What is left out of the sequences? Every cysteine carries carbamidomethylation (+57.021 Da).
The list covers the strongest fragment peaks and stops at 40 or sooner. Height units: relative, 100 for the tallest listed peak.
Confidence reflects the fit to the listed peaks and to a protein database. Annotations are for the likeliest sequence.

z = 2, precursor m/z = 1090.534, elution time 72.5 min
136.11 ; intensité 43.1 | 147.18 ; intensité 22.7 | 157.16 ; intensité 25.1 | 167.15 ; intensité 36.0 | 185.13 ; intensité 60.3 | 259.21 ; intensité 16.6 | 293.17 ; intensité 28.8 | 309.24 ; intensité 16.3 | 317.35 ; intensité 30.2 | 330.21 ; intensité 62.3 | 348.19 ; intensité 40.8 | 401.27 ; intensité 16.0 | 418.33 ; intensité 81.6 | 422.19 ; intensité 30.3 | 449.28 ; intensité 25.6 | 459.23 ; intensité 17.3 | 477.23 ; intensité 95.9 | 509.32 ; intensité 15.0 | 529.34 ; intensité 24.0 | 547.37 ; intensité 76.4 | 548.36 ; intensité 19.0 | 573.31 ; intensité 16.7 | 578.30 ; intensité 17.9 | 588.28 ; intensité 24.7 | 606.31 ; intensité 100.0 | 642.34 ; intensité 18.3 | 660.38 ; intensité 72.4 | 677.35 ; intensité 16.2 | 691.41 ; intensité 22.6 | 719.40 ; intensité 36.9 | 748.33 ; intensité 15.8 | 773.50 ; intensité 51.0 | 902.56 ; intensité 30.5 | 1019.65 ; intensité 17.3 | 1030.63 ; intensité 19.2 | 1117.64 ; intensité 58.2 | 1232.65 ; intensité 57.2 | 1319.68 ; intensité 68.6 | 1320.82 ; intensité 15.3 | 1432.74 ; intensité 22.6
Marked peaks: 147.18: y1 +K, 317.35: y3 +GI, 418.33: y4 +T, 547.37: y5 +E, 660.38: y6 +L, 773.50: y7 +L, 902.56: y8 +E, 1030.63: y9 +Q, 1117.64: y10 +S, 1232.65: y11 +S[Formyl], 1319.68: y12 +S, 1432.74: y13 +L, 1019.65: y18++, 748.33: b7, 401.27: y4-NH3, 529.34: y5-H2O, 642.34: y6-H2O, 309.24: b4-H2O, 136.11: imm. Y, 548.36: y5 M+1, 1320.82: y12 M+1
Peptide: AAPSYEELSS[Formyl]SQELLETGIK
Confidence: 70%
Alternatives: AAPSYEELSSS[Formyl]QELLETGIK (prob. 15%); AAPSYEELS[Formyl]SSQELLETGIK (prob. 5%)
The fragments leave the site open.
Neutral mass: 2179.053 Da

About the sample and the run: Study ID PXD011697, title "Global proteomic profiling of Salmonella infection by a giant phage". Sample conditions: organism: Salmonella enterica serovar Typhimurium; material: cells; medium: M9CA medium with glucose. Digestion of the proteins employed trypsin. Instrument for these spectra: Orbitrap Fusion Lumos. Fragment m/z values are accurate only to about 0.5.